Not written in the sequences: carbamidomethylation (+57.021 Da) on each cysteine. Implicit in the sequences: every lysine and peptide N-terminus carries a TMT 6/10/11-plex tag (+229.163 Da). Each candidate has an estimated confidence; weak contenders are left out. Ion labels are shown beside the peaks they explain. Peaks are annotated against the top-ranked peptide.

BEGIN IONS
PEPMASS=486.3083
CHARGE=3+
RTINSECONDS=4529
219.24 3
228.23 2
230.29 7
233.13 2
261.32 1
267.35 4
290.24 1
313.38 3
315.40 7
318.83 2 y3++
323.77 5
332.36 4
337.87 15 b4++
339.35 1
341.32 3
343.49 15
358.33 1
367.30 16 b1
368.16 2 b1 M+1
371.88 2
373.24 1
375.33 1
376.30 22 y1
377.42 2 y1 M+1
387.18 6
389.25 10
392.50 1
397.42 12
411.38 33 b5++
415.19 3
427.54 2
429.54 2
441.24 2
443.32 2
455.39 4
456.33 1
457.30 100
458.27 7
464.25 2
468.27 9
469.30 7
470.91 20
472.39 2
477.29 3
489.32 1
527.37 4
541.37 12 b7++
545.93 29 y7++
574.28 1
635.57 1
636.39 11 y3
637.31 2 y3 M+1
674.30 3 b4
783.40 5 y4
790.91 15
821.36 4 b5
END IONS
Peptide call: HPPLFFLK, almost certain, 99%
Modifications: only the fixed ones
Molecular formula: C68[13C]8H115N13[15N]2O13
Calculated monoisotopic mass: 1455.9008 Da
Error: +1.6 ppm
Share of listed intensity explained: 36%
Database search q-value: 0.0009
Protein match: ABC transporter A subfamily member, A8a (Abca8a, A4PBQ7)
Protein's organism: Mus musculus

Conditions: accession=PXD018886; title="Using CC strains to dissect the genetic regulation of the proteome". Species sampled: Mus musculus. The protein sample was treated with trypsin for digestion. Acquisition: CID on Orbitrap Fusion Lumos. MS2 resolution: low (0.5 m/z tolerance).